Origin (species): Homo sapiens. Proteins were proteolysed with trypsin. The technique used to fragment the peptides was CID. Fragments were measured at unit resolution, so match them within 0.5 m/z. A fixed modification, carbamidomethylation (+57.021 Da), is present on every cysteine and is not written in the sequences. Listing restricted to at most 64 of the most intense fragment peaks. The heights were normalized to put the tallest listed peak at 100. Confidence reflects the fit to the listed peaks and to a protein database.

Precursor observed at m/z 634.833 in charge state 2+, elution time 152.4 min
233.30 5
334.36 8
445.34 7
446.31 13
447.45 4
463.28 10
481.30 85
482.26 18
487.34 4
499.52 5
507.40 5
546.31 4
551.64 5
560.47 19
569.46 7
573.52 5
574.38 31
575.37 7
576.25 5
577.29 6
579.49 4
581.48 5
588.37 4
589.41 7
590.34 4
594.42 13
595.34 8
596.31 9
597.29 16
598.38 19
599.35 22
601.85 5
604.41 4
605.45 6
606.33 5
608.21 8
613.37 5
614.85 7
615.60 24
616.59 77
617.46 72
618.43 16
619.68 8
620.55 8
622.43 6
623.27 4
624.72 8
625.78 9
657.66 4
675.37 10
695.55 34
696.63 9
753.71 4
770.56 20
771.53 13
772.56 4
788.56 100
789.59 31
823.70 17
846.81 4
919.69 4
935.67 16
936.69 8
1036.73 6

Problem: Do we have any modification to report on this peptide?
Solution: No, nothing to report.

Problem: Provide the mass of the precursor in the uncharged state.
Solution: The value is 1267.651 Da, the product of (m/z − 1.00728) and 2.

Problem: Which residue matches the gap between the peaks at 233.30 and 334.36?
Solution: The gap amounts to 101.06; the matching residue is threonine (T) at residue mass 101.05.

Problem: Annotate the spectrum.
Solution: 233.30 y_2 | 334.36 y_3 | 481.30 y_4 | 594.42 y_5 | 695.55 y_6 | 823.70 y_7 | 446.31 b_4 | 574.38 b_5 | 675.37 b_6 | 788.56 b_7 | 935.67 b_8 | 1036.73 b_9 | 463.28 y_4-H2O | 919.69 y_8-NH3 | 770.56 b_7-H2O | 625.78 precursor-H2O++ | 447.45 b_4 13C | 482.26 y_4 13C | 575.37 b_5 13C | 696.63 y_6 13C | 789.59 b_7 13C

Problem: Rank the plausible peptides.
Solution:
* SNMIQTIFTTI (99%)

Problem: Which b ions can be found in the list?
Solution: b4, b5, b6, b7, b8 and b9.

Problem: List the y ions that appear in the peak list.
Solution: y2, y3, y4, y5, y6 and y7.